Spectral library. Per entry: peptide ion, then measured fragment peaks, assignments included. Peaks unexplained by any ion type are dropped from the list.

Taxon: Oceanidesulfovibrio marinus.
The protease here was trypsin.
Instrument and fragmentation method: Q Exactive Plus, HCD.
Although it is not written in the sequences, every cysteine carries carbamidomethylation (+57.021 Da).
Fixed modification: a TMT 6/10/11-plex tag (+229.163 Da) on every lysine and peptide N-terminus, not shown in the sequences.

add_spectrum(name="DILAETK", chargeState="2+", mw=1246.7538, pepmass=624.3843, x=np.array([230.170, 345.196, 376.275, 430.286, 458.280, 477.322, 571.368, 606.365, 615.382, 642.402, 677.403, 771.443, 790.487, 872.493, 903.570]), relInt=np.array([100, 63, 67, 12, 36, 29, 24, 17, 11, 16, 29, 19, 28, 7, 15]), ann=["cleaved tag", "b1", "y1", "a2", "b2", "y2", "b3", "y3", "p-H2O^2", "b4", "y4", "b5", "y5", "b6", "y6"])
ID confidence: 0.99

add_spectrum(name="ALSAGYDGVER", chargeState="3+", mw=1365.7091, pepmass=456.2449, x=np.array([102.055, 112.087, 136.076, 158.092, 175.119, 230.170, 287.134, 304.161, 403.231, 460.251, 473.328, 501.322, 558.254, 572.366, 575.278, 629.381, 738.341, 795.363]), relInt=np.array([14, 11, 95, 18, 95, 67, 8, 19, 8, 100, 7, 21, 5, 5, 74, 25, 24, 14]), ann=["E immonium", "R-NH3 immonium", "Y immonium", "y1-NH3", "y1", "cleaved tag", "y2-NH3", "y2", "y3", "y4", "a3", "b3", "y5-NH3", "b4", "y5", "b5", "y6", "y7"])
ID confidence: 0.98

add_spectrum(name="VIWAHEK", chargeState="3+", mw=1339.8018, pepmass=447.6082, x=np.array([110.071, 159.091, 230.170, 301.243, 321.692, 329.238, 357.210, 376.275, 414.328, 418.752, 441.603, 442.322, 483.273, 487.307, 505.317, 600.406, 628.401, 642.375, 671.445, 699.438, 713.414]), relInt=np.array([100, 16, 24, 4, 49, 14, 5, 42, 2, 7, 3, 28, 5, 6, 63, 3, 29, 16, 3, 38, 5]), ann=["H immonium", "W immonium", "cleaved tag", "a1", "y3^2", "b1", "y4^2", "y1", "a2", "b5^2", "p-H2O^3", "b2", "b6^2", "y2-H2O", "y2", "a3", "b3", "y3", "a4", "b4", "y4"])
ID confidence: 0.99

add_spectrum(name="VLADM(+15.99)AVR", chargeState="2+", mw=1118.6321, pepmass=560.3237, x=np.array([158.092, 175.119, 230.170, 257.159, 301.243, 329.238, 345.223, 428.260, 442.323, 492.258, 528.324, 600.391, 628.386, 711.421, 727.410, 782.460, 791.405, 846.457]), relInt=np.array([2, 11, 12, 2, 4, 5, 1, 11, 2, 4, 100, 3, 11, 1, 3, 3, 1, 2]), ann=["y1-NH3", "y1", "cleaved tag", "y2-NH3", "a1", "b1", "y3", "y4-CH4SO", "b2", "y4", "p-CH4SO^2", "a4", "b4", "b5-CH4SO", "y7-CH4SO", "b6-CH4SO", "y7", "b6"])
ID confidence: 0.99